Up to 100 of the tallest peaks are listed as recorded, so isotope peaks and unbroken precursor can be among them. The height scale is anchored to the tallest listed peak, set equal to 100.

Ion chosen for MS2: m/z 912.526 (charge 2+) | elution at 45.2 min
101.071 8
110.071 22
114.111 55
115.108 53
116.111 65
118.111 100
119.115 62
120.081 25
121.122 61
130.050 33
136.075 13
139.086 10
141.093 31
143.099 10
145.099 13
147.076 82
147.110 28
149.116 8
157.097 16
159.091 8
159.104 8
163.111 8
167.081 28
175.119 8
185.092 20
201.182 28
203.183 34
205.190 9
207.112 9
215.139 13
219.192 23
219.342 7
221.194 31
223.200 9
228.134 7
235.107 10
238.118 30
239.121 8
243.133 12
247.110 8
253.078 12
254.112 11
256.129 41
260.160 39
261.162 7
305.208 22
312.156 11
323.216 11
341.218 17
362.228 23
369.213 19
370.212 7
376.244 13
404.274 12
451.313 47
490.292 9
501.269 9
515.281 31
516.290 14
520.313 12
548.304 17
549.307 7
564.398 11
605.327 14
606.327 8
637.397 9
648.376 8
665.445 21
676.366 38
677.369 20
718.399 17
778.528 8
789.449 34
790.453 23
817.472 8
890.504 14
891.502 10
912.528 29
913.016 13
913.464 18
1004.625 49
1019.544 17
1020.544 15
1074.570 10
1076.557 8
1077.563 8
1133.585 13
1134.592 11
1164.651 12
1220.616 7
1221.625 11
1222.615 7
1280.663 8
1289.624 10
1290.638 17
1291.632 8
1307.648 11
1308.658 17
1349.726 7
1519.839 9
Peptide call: [iTRAQ8plex]-ANLDVQEIWK[iTRAQ8plex]
Confidence: 90%
Alternatives: none close
Modifications: an iTRAQ 8-plex tag on the N-terminus and an iTRAQ 8-plex tag on K10
Calculated monoisotopic mass: 1823.0403 Da
Intensity explained: 28%
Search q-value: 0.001
Protein: Extended synaptotagmin-like protein 2a (C7M84_018903, A0A3R7P7N6)
Measured neutral mass: 1823.037 Da
Order taken from the database: L3-D4, Q6-E7
Fragment assignments: Imm-Q at 101.071, tag reporter at 114.111, tag reporter at 115.108, tag reporter at 116.111, tag reporter at 118.111, tag reporter at 119.115, tag reporter at 121.122, Imm-W at 159.091, b1 at 376.244, y1 at 451.313, b2 at 490.292, y2 at 637.397, b4 at 718.399, b5 at 817.472, parent++ at 912.528, b7 at 1074.570

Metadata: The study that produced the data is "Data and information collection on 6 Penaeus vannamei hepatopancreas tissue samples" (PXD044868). Species: Penaeus vannamei. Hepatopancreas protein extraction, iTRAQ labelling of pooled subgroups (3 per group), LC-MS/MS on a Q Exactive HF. Digestion of the proteins employed trypsin. Analysis was carried out on Q Exactive HF.